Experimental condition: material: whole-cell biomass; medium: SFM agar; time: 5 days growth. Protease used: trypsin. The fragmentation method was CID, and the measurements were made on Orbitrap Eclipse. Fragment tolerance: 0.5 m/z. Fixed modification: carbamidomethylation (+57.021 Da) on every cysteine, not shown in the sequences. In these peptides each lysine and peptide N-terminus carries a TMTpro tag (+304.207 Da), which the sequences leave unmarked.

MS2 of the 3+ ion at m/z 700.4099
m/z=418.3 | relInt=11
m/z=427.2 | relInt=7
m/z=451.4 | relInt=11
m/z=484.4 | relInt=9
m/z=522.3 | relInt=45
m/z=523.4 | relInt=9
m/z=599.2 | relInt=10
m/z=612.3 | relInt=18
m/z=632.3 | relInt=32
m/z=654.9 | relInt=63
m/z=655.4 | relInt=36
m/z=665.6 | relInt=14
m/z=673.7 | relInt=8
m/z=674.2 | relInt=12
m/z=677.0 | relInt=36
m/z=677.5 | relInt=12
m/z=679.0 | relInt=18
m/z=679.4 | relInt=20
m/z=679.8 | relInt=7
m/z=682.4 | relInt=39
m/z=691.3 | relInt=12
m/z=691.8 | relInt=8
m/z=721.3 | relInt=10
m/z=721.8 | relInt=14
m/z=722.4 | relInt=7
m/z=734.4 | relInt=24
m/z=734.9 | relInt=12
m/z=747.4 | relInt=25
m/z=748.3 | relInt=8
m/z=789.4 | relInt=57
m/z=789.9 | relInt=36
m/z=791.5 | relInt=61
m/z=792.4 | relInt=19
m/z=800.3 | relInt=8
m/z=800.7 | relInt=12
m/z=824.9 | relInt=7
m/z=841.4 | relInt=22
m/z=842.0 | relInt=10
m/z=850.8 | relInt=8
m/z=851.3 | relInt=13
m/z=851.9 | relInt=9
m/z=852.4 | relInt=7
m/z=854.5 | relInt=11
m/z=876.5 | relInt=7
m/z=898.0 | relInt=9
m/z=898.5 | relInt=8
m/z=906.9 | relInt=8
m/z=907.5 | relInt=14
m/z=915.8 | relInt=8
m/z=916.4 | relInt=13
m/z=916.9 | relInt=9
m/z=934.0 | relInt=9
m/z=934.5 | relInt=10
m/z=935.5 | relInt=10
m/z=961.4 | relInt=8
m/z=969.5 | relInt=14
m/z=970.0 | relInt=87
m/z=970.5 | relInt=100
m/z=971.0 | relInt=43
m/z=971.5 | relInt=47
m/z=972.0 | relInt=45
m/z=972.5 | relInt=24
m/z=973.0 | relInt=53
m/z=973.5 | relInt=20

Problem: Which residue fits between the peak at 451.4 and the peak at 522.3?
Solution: A residue mass of 71.0, that of alanine (A), matches the observed gap of 70.9.

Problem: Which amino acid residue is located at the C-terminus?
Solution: Lysine, K.

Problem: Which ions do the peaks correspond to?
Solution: {"y1": 451.4, "y2": 522.3, "y5": 791.5, "y6(2+)": 612.3, "y7(2+)": 677.0, "y8(2+)": 734.4, "y10(2+)": 841.4, "b1": 418.3, "b3": 632.3, "b4": 747.4, "b5": 876.5, "b6(2+)": 654.9, "b9(2+)": 789.4, "b10(2+)": 824.9, "y2 isotope": 523.4, "b4 isotope": 748.3, "y5 isotope": 792.4}

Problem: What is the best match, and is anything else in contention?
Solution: IVDDEKPGDAK (0.99)

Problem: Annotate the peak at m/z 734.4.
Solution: The peak at m/z 734.4 comes from y8(2+), that is, the last 8 residues (DEKPGDAK), charge 2+.

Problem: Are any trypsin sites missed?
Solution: Count: 0.

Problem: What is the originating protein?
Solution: Chaperone protein DnaK (dnaK, A0A291QBS4), residues 610 to 620.

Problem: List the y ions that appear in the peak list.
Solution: y1, y2, y5, y6, y7, y8 and y10.